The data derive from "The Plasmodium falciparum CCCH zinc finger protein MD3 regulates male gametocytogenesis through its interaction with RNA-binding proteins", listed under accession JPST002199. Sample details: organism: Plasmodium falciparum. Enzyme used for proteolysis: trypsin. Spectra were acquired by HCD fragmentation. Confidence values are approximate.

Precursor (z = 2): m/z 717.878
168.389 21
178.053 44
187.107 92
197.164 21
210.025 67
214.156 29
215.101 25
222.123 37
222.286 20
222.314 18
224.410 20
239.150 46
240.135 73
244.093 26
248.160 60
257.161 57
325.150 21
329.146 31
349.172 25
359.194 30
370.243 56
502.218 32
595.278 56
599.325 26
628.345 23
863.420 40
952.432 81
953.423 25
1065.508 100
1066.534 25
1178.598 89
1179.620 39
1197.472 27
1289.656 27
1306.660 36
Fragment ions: 187.107 [VS internal], 239.150 [b2-H2O], 240.135 [b2-NH3], 248.160 [y2], 257.161 [b2], 359.194 [y3-H2O], 370.243 [b3], 595.278 [y5], 952.432 [y8], 1065.508 [y9], 1178.598 [y10], 1306.660 [y11]
Plausible peptides: {"KQIIEEVSMETK": "99%"}
Modified residues: none
Elemental formula: C61H107N15O22S
Monoisotopic mass: 1433.7436 Da
Intensity explained: 54%
Backbone bonds with an ion: 6 of 11
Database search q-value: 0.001
Neutral mass: 1433.741 Da
Residues the ladder does not order: E5-V7, S8-E10, T11-K12